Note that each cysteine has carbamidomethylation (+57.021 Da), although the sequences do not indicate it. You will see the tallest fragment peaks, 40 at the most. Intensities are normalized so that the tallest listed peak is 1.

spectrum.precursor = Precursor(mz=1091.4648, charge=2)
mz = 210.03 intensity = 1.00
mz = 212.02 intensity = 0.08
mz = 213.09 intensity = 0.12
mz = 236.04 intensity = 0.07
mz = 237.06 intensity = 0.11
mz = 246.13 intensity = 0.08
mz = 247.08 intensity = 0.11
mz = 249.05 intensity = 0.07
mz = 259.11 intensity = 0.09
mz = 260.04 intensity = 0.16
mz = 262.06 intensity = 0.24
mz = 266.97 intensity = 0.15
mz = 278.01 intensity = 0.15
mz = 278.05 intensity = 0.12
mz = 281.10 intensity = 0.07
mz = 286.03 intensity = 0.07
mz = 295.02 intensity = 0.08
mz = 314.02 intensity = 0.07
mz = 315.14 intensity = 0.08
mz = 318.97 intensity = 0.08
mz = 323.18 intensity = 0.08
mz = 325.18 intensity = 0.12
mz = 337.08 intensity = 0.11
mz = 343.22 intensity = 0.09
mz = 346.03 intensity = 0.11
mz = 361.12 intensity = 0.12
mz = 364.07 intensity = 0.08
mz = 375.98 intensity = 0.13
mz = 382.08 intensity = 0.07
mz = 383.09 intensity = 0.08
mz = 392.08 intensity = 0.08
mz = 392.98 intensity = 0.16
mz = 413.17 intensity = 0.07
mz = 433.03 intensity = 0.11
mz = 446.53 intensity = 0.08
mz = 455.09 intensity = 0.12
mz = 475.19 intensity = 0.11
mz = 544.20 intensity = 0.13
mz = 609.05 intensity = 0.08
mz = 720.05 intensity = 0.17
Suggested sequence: MDLDSINPDETEEEFQNR
Confidence in the match: weak
Next best: nothing close
Peak annotations:
mz = 210.03 intensity = 1.00 ann = n/a
mz = 212.02 intensity = 0.08 ann = n/a
mz = 213.09 intensity = 0.12 ann = n/a
mz = 236.04 intensity = 0.07 ann = n/a
mz = 237.06 intensity = 0.11 ann = n/a
mz = 246.13 intensity = 0.08 ann = n/a
mz = 247.08 intensity = 0.11 ann = n/a
mz = 249.05 intensity = 0.07 ann = n/a
mz = 259.11 intensity = 0.09 ann = n/a
mz = 260.04 intensity = 0.16 ann = n/a
mz = 262.06 intensity = 0.24 ann = n/a
mz = 266.97 intensity = 0.15 ann = n/a
mz = 278.01 intensity = 0.15 ann = n/a
mz = 278.05 intensity = 0.12 ann = n/a
mz = 281.10 intensity = 0.07 ann = n/a
mz = 286.03 intensity = 0.07 ann = n/a
mz = 295.02 intensity = 0.08 ann = n/a
mz = 314.02 intensity = 0.07 ann = n/a
mz = 315.14 intensity = 0.08 ann = n/a
mz = 318.97 intensity = 0.08 ann = n/a
mz = 323.18 intensity = 0.08 ann = n/a
mz = 325.18 intensity = 0.12 ann = n/a
mz = 337.08 intensity = 0.11 ann = n/a
mz = 343.22 intensity = 0.09 ann = n/a
mz = 346.03 intensity = 0.11 ann = n/a
mz = 361.12 intensity = 0.12 ann = n/a
mz = 364.07 intensity = 0.08 ann = n/a
mz = 375.98 intensity = 0.13 ann = n/a
mz = 382.08 intensity = 0.07 ann = n/a
mz = 383.09 intensity = 0.08 ann = n/a
mz = 392.08 intensity = 0.08 ann = n/a
mz = 392.98 intensity = 0.16 ann = n/a
mz = 413.17 intensity = 0.07 ann = n/a
mz = 433.03 intensity = 0.11 ann = n/a
mz = 446.53 intensity = 0.08 ann = n/a
mz = 455.09 intensity = 0.12 ann = n/a
mz = 475.19 intensity = 0.11 ann = b4+
mz = 544.20 intensity = 0.13 ann = b5-H2O+
mz = 609.05 intensity = 0.08 ann = n/a
mz = 720.05 intensity = 0.17 ann = n/a

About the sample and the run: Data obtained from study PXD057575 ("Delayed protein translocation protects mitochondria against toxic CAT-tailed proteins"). Organism: Saccharomyces cerevisiae. GFP-Trap magnetic bead immunoprecipitation of NS-mtGFP from yeast lysates, two-step on-bead trypsin digest, C18 stage tips; nano-LC (Acclaim PepMap C18, 50 cm, 360 min gradient) on Impact II Q-TOF, data-dependent MS/MS. Experimental condition: material: cells; treatment: GFP-Trap pull-down of NS-mtGFP; medium: SLac-Ura with 0.5% galactose; time: 20 h growth; extract: on-bead tryptic digest. Proteins were subjected to digestion with trypsin. Spectrometer: impact II. Charge deconvolution was applied to those fragments whose charge was readable.